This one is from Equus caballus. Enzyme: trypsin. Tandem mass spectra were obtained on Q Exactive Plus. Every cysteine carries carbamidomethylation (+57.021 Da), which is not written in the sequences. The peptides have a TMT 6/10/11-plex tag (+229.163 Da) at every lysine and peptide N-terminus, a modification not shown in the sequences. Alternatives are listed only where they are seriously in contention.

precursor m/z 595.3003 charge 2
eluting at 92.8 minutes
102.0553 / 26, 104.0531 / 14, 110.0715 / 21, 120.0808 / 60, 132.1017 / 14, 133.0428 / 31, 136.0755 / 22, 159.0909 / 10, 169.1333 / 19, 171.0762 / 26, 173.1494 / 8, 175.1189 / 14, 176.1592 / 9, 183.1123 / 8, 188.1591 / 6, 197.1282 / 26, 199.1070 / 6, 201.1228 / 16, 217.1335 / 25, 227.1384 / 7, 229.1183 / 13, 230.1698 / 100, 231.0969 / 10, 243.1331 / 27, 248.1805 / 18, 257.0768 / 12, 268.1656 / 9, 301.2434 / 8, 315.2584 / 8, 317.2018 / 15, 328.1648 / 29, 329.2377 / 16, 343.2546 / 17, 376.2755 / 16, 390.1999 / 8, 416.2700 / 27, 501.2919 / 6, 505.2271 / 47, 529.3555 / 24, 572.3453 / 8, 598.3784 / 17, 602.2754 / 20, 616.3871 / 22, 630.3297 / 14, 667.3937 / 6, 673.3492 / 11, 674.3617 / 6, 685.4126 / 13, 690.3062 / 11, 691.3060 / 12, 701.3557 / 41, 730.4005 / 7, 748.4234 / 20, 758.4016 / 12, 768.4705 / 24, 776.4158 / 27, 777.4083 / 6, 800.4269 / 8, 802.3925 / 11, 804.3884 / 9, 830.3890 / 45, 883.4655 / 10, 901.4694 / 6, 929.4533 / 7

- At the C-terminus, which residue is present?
  Leucine or isoleucine, written L/I.

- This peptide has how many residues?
  Peptide length = 8 residues.

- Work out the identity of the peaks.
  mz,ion
132.1017,y1
390.1999,b1
505.2271,b2
602.2754,b3
830.3890,b5
929.4533,b6
243.1331,y2-H2O
802.3925,a5
102.0553,E immonium
133.0428,C(cam) immonium
230.1698,whole tag

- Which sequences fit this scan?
  - CDPVEVEL	0.99